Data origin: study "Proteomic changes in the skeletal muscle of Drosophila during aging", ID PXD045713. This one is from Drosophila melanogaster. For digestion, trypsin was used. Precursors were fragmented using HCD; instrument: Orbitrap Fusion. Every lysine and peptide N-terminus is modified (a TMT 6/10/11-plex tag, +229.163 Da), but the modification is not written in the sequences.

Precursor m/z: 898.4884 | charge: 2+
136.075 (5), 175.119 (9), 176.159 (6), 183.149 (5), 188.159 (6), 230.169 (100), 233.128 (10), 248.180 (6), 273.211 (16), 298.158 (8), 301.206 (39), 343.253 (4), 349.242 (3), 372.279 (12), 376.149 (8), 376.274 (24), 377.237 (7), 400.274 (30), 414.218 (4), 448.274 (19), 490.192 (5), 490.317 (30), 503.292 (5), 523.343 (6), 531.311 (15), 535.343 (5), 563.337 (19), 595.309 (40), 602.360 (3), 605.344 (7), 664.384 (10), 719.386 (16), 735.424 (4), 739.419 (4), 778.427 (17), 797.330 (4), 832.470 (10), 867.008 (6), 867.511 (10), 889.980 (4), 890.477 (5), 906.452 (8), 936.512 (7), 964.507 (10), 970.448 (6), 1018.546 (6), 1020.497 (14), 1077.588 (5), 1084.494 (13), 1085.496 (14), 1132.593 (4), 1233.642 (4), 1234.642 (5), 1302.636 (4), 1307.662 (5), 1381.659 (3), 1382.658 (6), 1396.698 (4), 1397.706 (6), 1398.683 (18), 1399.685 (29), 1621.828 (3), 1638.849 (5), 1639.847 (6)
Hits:
1. AVYTNWLNDNK | 0.99
PTMs: only the fixed ones
Elemental formula: C76[13C]8H128N18[15N]2O23
Theoretical neutral mass: 1794.9670 Da
Mass error: -2.7 ppm
Protein: E3 ubiquitin-protein ligase listerin (Ltn1, Q9VW09)
Organism: Drosophila melanogaster
Stretches of unproven order: none
What each peak is: {"376.274": "y1+", "490.317": "y2+", "605.344": "y3+", "719.386": "y4+", "832.470": "y5+", "1018.546": "y6+", "1132.593": "y7+", "1233.642": "y8+", "1396.698": "y9+", "301.206": "b1+", "400.274": "b2+", "563.337": "b3+", "664.384": "b4+", "778.427": "b5+", "964.507": "b6+", "1077.588": "b7+", "273.211": "a1+", "372.279": "a2+", "535.343": "a3+", "936.512": "a6+", "889.980": "p-NH3++", "136.075": "immonium Y", "230.169": "cleaved tag", "890.477": "p-NH3++ 13C", "1234.642": "y8+ 13C", "1397.706": "y9+ 13C"}